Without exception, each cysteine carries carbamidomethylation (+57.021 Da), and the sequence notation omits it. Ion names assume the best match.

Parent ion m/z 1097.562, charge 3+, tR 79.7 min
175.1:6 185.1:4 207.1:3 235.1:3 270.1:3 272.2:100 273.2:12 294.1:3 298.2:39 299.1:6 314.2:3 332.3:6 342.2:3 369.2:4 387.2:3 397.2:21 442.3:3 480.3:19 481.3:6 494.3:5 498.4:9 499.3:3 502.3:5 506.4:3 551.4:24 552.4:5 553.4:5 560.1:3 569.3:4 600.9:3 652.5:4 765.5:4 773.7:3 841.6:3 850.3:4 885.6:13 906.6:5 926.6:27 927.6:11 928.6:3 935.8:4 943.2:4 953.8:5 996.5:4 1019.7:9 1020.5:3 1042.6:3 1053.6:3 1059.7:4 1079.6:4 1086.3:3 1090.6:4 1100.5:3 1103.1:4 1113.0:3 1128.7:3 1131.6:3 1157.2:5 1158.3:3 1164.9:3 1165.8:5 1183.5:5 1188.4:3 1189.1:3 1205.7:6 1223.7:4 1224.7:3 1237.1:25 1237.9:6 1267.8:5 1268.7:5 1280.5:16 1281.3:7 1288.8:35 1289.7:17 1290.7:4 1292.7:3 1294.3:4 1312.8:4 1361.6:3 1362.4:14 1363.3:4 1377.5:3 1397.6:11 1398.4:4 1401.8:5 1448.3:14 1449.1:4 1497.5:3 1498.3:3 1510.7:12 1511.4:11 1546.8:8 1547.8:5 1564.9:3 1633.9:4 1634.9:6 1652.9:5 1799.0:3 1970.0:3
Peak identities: nothing assigned
Rank 1: no peptide assigned

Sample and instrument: Organism(s): Homo sapiens. Conditions of this sample: material: skeletal muscle biopsy; clinical group: healthy (no neuromuscular disorder); extract: whole tissue protein lysate, tryptic digest. The protease used was trypsin. The spectra come from Orbitrap Fusion Lumos, and fragmentation was by HCD. Expect fragment mass errors of up to 0.5 m/z.